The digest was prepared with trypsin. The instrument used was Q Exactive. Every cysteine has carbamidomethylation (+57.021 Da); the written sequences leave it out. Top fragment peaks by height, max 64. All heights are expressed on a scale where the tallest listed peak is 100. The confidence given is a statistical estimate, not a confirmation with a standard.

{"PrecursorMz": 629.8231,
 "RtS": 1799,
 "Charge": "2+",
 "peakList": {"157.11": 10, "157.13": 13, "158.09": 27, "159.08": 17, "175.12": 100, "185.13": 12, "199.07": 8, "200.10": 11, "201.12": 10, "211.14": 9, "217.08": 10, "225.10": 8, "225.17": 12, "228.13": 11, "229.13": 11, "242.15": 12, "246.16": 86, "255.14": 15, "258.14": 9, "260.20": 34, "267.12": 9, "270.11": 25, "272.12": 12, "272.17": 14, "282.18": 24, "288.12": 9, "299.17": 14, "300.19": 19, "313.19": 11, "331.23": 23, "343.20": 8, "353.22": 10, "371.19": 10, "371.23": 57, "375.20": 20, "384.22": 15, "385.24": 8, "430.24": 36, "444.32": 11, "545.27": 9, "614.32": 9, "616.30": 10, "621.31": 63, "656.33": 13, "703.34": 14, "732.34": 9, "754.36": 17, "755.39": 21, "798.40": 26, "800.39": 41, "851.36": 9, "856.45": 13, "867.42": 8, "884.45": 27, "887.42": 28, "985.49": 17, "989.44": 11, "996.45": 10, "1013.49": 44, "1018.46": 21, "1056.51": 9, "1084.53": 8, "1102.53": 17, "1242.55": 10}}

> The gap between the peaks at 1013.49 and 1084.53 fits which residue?
The residue matching the gap of 71.04 is alanine (A), residue mass 71.04.

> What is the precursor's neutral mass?
Multiplying (m/z − 1.00728) by 2 gives a neutral mass of 1257.632 Da.

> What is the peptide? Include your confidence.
{"RLQEEVEEAR": 0.99}

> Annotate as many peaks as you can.
157.11 y1-H2O; 158.09 y1-NH3; 175.12 y1; 229.13 y2-NH3; 246.16 y2; 375.20 y3; 621.31 prec-NH3²⁺; 656.33 b5; 732.34 y6; 755.39 b6; 856.45 a7; 867.42 b7-NH3; 884.45 b7; 985.49 a8; 989.44 y8; 996.45 b8-NH3; 1013.49 b8; 1084.53 b9; 1102.53 y9

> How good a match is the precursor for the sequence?
Referenced to the computed m/z of 629.8229, the error is +0.3 ppm.

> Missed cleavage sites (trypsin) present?
Yes, 1: after R1.

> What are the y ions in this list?
y1, y2, y3, y6, y8 and y9.

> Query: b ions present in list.
b5, b6, b7, b8 and b9.